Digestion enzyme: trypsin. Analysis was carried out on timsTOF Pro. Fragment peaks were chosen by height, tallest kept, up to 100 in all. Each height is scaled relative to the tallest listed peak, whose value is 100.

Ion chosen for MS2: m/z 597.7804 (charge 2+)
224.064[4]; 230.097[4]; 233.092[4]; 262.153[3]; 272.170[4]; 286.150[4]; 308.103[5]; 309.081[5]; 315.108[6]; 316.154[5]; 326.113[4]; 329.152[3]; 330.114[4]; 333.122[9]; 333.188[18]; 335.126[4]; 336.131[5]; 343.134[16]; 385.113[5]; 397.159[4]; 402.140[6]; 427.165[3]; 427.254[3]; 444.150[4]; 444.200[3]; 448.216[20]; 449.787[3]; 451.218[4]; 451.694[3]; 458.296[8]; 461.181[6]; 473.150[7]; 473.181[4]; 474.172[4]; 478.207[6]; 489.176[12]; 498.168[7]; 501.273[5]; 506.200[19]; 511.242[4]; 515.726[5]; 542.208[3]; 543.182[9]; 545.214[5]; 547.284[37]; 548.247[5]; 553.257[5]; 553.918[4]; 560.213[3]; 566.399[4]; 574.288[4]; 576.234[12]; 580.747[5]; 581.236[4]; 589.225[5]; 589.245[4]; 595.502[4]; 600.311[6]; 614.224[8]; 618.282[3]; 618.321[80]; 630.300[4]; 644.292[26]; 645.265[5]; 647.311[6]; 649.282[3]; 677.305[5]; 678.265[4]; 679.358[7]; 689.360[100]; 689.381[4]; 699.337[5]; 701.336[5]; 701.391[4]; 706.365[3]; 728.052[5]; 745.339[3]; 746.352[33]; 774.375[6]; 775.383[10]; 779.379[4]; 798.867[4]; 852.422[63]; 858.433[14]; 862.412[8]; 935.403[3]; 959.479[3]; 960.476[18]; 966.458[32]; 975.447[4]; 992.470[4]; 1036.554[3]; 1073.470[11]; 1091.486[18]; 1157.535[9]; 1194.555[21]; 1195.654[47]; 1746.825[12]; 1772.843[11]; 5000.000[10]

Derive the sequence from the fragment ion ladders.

The precursor ion (m/z 597.7804, charge 2+) has a neutral mass of 1193.546 Da.

We read the y series from the C-terminus, starting from water plus a proton (19.018):
y2 262.153: +243.135 = a gap (could be D + K, or R + S, in either order)
y3 333.188: +71.035 = A
y4 448.216: +115.028 = D
y5 547.284: +99.068 = V
y6 618.321: +71.037 = A
y7 689.360: +71.039 = A
y8 852.422: +163.062 = Y
y9 966.458: +114.036 = N
Spacing between the final y ion and MH+: 228.10 = a gap (could be D + L/I, or E + V, or M + P, or N + N, in either order)

Stepping through the b ions from the N-terminus, beginning from a proton (1.007):
b 343.134: +342.127 = a gap that this step does not resolve
b 506.200: +163.066 = Y

Together the steps give [gap 228.10]NYAAVDA[gap 243.135], with each open stretch written as its mass.

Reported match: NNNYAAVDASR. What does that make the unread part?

NN weighs 228.086, for the gap of 228.10.
SR weighs 243.133, for the gap of 243.135.
Total: 1193.543 Da calculated, 1193.546 Da from the precursor.

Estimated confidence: near certain
Peak identities:
262.15 y2
326.11 b3-NH3
333.19 y3
343.13 b3
448.22 y4
478.21 a4
489.18 b4-NH3
506.20 b4
547.28 y5
560.21 b5-NH3
600.31 y6-H2O
618.32 y6
689.36 y7
852.42 y8
966.46 y9
1194.56 p